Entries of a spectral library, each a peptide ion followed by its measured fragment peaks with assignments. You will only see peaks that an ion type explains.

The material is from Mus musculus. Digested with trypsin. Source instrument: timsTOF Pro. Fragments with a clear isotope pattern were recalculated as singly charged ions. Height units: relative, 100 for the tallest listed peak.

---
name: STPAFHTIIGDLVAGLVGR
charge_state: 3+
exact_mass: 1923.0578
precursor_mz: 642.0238
MZ: [572.351, 501.313, 1735.978, 1140.568, 956.547, 444.292, 1253.642, 1225.653, 554.273, 837.425, 710.914, 1717.976, 627.325, 618.315, 232.141, 784.449, 1025.532, 742.352, 385.205, 968.519]
intensity: [100, 54, 49, 19, 11, 10, 8, 6, 5, 4, 4, 4, 4, 3, 3, 3, 2, 2, 2, 2]
label: ["y6", "y5", "y17", "b11", "y10", "y4", "b12", "a12", "int PAFHT", "b8-H2O", "y14^2", "y17-H2O", "b12^2", "b12-H2O^2", "y2", "y15^2", "b10", "b7", "int GDLV", "b9"]
Match confidence: 99%

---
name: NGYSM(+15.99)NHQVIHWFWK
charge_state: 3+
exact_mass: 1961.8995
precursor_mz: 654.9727
MZ: [1628.772, 1848.857, 1791.837, 1962.904, 803.397, 1564.776, 666.338, 1784.861, 1394.707, 1610.753, 1541.743, 916.481, 480.260, 1727.838, 1477.742, 335.133, 333.190, 1015.547, 1830.839, 1774.811, 657.295, 324.144, 1143.608, 1280.542]
intensity: [100, 70, 39, 39, 37, 37, 30, 22, 17, 16, 16, 16, 15, 13, 10, 10, 9, 7, 6, 6, 5, 5, 5, 3]
label: ["y12", "y14", "y13", "precursor", "y5", "y12-CH4SO", "y4", "y14-CH4SO", "y10", "y12-H2O", "y11", "y6", "y3", "y13-CH4SO", "y11-CH4SO", "b3", "y2", "y7", "y14-H2O", "y13-NH3", "int HWFW", "int HW", "y8", "b11-NH3"]
Match confidence: 99%